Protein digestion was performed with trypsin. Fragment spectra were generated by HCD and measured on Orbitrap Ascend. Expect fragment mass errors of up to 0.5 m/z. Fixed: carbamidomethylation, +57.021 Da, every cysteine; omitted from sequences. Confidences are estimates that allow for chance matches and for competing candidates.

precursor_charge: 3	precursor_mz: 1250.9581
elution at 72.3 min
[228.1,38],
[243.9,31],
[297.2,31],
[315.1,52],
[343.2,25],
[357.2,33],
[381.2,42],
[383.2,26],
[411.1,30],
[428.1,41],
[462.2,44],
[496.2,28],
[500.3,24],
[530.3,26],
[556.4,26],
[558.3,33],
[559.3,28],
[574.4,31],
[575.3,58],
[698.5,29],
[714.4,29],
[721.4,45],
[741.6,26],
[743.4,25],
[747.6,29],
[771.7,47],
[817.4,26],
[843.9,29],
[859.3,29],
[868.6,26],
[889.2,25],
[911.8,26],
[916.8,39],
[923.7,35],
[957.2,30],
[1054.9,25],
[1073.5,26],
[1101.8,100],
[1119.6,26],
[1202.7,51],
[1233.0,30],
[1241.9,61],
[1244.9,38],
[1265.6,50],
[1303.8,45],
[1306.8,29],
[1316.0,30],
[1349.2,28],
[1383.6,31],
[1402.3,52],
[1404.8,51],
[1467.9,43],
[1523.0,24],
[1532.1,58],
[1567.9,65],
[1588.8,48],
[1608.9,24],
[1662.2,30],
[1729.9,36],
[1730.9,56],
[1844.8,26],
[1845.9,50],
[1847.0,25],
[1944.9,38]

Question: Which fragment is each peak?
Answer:
1101.8 y10
1567.9 y14
575.3 b5
1532.1 y28++
1730.9 y15
1402.3 y26++
1404.8 y13
1202.7 y11
1845.9 y16
1265.6 y23++
1588.8 y29++
1303.8 y12
721.4 y6
1467.9 y27++
381.2 y3
428.1 b4
1944.9 y17
228.1 b2
1244.9 precursor-H2O+++
923.7 y16++
558.3 b5-NH3
357.2 b3
574.4 y5
1316.0 y24++
1662.2 y30++
556.4 y5-H2O
868.6 b16++
911.8 y25+++
817.4 b7
1847.0 y16 iso1
1608.9 b30-H2O++
500.3 y4-NH3

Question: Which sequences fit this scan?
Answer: INEAFIEMATTEDAQAAVDYYTTTPALVFGK[+8.0142]PVR[+10.0083]
Certainty: 99%

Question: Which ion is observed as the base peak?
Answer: What appears at m/z 1101.8 is y10, namely the last 10 residues (PALVFGKPVR), charge 1+.